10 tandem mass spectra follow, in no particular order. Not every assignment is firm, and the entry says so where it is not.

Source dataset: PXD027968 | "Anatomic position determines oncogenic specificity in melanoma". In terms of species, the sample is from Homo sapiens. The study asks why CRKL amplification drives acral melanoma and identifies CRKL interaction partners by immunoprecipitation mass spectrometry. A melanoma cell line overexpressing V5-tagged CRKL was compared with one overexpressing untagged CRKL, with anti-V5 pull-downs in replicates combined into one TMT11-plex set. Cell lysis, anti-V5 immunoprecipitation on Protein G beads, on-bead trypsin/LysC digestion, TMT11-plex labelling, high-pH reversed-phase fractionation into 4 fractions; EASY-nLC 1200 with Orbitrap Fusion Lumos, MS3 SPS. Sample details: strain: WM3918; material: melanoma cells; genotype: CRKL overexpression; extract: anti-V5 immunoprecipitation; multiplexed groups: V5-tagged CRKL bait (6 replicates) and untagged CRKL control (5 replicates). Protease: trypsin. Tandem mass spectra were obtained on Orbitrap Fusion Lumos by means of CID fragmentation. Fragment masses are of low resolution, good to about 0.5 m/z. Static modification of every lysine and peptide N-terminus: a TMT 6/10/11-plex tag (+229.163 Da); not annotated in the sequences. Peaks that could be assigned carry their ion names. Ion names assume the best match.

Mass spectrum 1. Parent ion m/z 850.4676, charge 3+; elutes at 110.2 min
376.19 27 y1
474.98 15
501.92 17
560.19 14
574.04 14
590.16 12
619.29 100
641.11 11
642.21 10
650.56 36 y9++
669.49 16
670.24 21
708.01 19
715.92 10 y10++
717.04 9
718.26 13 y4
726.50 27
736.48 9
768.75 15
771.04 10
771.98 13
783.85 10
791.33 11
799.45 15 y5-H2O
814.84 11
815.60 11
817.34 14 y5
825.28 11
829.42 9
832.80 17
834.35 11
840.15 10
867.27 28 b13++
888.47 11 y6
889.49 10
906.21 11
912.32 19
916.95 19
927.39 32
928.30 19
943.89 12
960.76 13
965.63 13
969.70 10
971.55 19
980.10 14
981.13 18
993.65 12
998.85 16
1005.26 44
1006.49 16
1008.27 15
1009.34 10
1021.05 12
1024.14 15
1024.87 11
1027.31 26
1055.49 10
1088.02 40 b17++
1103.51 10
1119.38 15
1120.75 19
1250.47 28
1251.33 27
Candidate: IVNTESFVMPWQAVQDVK
Estimated confidence: secure
Mods: only the fixed ones
Elemental formula: C111[13C]8H187N25[15N]2O32S
Share of listed intensity explained: 17%
Neutral mass: 2548.381 Da
Order not shown by the fragments: I1-V8, P10-Q12, Q15-V17

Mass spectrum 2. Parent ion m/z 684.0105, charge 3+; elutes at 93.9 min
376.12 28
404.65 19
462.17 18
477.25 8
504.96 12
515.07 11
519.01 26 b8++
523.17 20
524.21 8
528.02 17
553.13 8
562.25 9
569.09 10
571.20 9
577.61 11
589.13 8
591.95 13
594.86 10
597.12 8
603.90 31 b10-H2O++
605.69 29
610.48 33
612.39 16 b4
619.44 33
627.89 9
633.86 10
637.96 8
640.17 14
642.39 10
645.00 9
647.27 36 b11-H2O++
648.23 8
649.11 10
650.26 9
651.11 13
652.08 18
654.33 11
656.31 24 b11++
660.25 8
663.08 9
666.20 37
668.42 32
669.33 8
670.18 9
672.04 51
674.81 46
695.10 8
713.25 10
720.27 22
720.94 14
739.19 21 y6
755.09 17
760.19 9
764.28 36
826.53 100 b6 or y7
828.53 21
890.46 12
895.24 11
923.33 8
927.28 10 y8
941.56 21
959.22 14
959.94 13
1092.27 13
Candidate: SPTPTLPLSTSSFDEQN
Estimated confidence: secure
Mods: only the fixed ones
Elemental formula: C86[13C]4H141N20[15N]O33
Share of listed intensity explained: 23%
Neutral mass: 2049.010 Da
Order not shown by the fragments: S1-P4, T5-L8, T10-S11, S12-N17

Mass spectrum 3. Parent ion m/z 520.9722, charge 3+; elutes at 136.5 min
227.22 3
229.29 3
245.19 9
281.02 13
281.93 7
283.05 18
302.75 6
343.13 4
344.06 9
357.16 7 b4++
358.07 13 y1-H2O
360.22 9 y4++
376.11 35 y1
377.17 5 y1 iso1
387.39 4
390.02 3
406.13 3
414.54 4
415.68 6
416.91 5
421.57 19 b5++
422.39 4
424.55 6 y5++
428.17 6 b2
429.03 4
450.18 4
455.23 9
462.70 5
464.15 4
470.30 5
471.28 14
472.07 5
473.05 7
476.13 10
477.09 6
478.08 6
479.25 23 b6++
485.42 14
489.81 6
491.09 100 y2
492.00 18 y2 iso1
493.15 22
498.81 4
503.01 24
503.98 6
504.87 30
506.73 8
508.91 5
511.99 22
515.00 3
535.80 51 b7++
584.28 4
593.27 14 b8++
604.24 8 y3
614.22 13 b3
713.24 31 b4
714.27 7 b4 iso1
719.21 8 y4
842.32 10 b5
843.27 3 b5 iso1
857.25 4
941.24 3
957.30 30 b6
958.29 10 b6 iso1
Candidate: VVWVEDLDK
Estimated confidence: secure
Mods: only the fixed ones
Elemental formula: C67[13C]8H119N13[15N]2O20
Share of listed intensity explained: 56%
Neutral mass: 1559.895 Da
Order not shown by the fragments: V1-V2

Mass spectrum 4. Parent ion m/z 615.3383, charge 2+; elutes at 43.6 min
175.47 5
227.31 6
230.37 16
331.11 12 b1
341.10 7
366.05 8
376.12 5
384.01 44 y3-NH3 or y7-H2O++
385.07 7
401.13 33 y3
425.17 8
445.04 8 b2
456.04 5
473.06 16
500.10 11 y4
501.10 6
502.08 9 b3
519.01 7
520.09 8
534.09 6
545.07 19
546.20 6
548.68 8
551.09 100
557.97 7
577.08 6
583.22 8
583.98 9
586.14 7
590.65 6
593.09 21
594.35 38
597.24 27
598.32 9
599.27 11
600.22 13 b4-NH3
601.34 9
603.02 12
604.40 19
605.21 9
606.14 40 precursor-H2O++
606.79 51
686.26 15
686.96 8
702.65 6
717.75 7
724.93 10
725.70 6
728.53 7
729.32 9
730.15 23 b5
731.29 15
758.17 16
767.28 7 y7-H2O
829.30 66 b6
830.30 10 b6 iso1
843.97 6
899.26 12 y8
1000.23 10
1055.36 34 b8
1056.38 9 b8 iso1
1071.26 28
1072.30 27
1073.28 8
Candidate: TNGDIVPER
Estimated confidence: probable
Mods: only the fixed ones
Elemental formula: C49[13C]4H89N14[15N]O18
Share of listed intensity explained: 33%
Neutral mass: 1228.662 Da
Order not shown by the fragments: D4-I5, P7-E8

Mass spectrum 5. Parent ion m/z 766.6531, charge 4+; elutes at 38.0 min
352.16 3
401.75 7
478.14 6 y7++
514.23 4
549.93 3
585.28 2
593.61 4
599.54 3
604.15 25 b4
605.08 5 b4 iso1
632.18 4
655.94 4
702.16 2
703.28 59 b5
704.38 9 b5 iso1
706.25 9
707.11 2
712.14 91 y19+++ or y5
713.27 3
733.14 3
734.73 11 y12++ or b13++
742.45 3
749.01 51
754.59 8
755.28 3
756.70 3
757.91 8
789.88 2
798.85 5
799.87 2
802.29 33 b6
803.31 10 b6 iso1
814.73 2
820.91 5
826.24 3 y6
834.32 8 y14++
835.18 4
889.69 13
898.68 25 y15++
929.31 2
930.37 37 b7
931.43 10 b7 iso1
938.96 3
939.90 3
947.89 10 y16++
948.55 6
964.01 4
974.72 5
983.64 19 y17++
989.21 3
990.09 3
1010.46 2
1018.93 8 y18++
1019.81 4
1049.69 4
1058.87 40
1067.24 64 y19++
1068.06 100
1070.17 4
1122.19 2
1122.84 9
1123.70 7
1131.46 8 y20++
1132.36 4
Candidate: TASDVVQPAAVQAQGQVNDENRRPQR
Estimated confidence: secure
Mods: only the fixed ones
Elemental formula: C123[13C]4H212N43[15N]O44
Share of listed intensity explained: 55%
Neutral mass: 3062.583 Da
Order not shown by the fragments: T1-D4, A13-D19, N21-R26

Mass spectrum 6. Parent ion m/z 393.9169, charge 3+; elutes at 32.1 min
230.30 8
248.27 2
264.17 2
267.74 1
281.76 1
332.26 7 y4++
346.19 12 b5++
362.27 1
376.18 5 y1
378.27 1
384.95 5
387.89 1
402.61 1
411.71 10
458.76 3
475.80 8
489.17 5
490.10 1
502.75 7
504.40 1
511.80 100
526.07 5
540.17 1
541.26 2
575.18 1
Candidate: SISSSLK
Estimated confidence: uncertain
Could also be: SLSSSLK - uncertain
Mass alone cannot separate the I and L versions.
Neutral mass: 1178.729 Da

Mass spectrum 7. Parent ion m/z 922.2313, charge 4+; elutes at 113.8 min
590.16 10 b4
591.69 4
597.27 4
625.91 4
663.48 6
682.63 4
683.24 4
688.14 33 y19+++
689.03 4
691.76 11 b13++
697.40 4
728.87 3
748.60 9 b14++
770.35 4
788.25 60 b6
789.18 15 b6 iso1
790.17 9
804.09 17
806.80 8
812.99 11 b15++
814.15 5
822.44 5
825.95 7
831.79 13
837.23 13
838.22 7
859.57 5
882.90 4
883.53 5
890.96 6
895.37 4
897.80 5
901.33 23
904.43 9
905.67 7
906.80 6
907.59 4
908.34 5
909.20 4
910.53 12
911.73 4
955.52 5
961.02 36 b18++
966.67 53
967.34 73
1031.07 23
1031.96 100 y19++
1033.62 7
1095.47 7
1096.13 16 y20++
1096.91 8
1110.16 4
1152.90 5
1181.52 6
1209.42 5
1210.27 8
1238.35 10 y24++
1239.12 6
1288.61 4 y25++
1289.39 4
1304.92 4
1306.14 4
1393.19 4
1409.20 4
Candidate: TASTPTPPQTGGGLEPQANGETPQVAVIVRPDDR
Estimated confidence: probable
Mods: only the fixed ones
Elemental formula: C154[13C]4H258N45[15N]O55
Share of listed intensity explained: 41%
Neutral mass: 3684.896 Da
Order not shown by the fragments: T1-T4, P5-T6, P7-Q9, P16-A18, N19-R34

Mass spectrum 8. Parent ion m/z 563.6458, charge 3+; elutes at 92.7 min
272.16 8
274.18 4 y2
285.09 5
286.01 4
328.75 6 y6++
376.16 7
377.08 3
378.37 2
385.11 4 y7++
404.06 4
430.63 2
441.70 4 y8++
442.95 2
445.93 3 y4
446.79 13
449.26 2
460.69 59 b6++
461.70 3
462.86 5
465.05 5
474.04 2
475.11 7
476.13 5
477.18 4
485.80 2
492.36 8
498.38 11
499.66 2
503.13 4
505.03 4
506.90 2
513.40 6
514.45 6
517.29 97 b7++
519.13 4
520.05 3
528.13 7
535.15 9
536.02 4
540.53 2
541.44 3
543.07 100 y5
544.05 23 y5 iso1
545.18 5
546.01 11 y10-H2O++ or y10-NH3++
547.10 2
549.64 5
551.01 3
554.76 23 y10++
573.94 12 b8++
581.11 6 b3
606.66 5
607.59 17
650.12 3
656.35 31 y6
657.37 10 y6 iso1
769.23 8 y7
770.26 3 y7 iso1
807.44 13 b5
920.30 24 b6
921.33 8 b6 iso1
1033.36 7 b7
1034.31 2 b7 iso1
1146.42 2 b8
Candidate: M[Oxidation]GFPEIILPGDVR
Estimated confidence: secure
Mods: oxidation on M1
Elemental formula: C74[13C]4H126N17[15N]O21S
Share of listed intensity explained: 69%
Neutral mass: 1687.916 Da
Order not shown by the fragments: M1-F3, P4-E5, G10-D11, V12-R13

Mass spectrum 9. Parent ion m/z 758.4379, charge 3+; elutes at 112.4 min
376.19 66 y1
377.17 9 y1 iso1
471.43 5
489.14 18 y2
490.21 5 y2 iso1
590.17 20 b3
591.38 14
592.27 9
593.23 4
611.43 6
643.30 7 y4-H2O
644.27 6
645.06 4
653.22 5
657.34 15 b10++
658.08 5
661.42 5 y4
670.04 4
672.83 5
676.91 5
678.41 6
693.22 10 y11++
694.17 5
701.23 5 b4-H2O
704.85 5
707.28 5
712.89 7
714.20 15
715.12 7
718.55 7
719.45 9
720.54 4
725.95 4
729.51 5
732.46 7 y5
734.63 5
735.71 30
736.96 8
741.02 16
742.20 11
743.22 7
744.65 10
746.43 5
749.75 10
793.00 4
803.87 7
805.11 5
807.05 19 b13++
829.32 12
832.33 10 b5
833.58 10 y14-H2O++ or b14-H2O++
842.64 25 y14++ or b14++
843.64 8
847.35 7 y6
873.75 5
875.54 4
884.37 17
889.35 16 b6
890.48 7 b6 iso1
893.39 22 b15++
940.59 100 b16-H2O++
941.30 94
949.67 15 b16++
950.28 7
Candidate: NVFELGPPVMLDAATLK
Estimated confidence: secure
Mods: only the fixed ones
Elemental formula: C99[13C]8H175N21[15N]2O28S
Share of listed intensity explained: 49%
Neutral mass: 2272.292 Da
Order not shown by the fragments: N1-F3, E4-L5, P7-M10, A14-T15

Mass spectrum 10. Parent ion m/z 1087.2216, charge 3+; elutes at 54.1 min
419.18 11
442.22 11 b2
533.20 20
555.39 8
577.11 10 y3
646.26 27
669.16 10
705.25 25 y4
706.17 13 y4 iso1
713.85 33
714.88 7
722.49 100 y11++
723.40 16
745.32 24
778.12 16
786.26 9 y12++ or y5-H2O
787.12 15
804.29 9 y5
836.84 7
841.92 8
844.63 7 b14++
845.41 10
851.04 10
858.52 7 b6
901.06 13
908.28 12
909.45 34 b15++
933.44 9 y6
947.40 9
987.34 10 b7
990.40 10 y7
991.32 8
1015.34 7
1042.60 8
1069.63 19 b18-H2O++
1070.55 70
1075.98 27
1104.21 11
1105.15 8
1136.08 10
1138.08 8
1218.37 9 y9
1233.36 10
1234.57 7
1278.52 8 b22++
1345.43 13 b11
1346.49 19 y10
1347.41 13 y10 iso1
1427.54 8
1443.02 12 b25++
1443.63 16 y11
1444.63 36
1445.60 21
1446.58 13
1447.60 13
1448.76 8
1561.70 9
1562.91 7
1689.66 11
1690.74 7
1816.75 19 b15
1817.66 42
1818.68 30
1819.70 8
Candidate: VLNSQSESSALTNQQPQNNGEVQNSK
Estimated confidence: secure
Mods: only the fixed ones
Elemental formula: C128[13C]8H225N39[15N]2O51
Share of listed intensity explained: 37%
Neutral mass: 3258.643 Da
Order not shown by the fragments: V1-L2, N3-S6, S8-L11, T12-Q14, N24-S25